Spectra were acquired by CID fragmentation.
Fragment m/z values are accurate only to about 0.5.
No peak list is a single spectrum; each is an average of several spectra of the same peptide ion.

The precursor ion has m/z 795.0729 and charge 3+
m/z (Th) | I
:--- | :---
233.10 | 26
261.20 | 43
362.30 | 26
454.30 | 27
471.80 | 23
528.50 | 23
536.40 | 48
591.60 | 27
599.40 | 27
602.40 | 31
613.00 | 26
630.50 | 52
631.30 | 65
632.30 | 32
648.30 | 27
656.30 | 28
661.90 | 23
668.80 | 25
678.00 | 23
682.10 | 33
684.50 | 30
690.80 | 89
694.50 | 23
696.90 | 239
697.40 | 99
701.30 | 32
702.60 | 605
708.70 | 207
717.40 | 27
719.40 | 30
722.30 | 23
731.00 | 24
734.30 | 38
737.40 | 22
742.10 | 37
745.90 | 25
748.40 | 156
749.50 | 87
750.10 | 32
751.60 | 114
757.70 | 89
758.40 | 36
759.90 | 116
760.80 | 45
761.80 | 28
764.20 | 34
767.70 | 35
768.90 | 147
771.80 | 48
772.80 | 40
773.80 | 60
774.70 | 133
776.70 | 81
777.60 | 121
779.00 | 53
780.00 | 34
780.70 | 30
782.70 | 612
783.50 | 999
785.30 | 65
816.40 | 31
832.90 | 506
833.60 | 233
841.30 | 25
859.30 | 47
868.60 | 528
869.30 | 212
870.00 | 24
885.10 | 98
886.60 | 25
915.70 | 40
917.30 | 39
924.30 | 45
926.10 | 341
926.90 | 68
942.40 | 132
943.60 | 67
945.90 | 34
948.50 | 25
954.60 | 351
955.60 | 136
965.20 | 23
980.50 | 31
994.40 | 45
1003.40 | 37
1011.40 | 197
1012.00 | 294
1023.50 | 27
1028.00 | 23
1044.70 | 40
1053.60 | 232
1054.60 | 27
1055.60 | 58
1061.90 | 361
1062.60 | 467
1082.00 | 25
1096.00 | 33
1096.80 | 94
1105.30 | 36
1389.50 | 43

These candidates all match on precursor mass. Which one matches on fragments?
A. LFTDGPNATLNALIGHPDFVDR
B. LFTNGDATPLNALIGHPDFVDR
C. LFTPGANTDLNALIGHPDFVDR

B, sequence LFTNGDATPLNALIGHPDFVDR.

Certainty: confident
Ion assignments:
233.10,a2
261.20,b2
362.30,b3
536.40,y4
648.30,b6
701.30,b7-H2O
708.70,y20^3
719.40,b7
748.40,y6
749.50,y6 M+1
751.60,y21-H2O^3
757.70,y21^3
782.70,y14^2
832.90,y15^2
868.60,y16^2
926.10,y17^2
942.40,y8
943.60,y8 M+1
954.60,y18^2
1012.00,y19^2
1055.60,y9
1061.90,y20^2